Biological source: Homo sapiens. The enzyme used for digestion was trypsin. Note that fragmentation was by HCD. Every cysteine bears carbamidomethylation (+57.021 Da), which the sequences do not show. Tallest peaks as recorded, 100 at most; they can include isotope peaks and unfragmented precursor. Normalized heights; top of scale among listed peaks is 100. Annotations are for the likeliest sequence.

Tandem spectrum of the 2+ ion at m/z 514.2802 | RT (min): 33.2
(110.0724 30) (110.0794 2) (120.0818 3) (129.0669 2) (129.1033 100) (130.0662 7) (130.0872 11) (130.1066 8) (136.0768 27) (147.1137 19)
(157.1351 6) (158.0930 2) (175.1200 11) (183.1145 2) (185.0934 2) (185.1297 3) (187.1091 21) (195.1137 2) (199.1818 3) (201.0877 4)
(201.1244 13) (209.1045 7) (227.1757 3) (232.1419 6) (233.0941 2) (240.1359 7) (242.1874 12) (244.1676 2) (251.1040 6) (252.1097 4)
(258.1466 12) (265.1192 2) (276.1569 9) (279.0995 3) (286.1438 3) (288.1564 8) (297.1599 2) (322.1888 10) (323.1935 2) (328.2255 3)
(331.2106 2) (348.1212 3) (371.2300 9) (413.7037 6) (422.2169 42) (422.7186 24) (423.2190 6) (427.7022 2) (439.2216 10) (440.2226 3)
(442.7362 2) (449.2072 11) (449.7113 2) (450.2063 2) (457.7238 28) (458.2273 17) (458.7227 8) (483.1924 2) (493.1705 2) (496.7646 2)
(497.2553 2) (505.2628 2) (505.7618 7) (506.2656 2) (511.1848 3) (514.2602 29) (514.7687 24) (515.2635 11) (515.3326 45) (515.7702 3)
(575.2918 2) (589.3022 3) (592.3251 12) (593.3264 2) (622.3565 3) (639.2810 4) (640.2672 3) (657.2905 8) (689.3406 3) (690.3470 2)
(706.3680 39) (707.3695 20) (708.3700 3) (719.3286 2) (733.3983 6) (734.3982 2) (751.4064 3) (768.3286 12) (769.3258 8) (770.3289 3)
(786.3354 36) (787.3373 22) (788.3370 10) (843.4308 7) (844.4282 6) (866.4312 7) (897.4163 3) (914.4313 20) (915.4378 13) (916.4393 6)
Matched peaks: 147.1137 is y1 +K, 276.1569 is y2 +E, 242.1874 is b2 +IK, 371.2300 is b3 +E, 129.1033 is y1-H2O, 130.0872 is y1-NH3, 258.1466 is y2-H2O, 505.2628 is precursor-H2O^2+, 505.7618 is precursor-NH3^2+, 120.0818 is immonium F, 130.1066 is y1-H2O 13C, 506.2656 is precursor-NH3^2+ 13C
Call: IKEFSFEK (prob. 0.55) or TMKRAYEK with an M+1 precursor (prob. 0.05) or other (prob. 0.40)
Another sequence also explains some of the peaks.
Observed mass: 1026.546 Da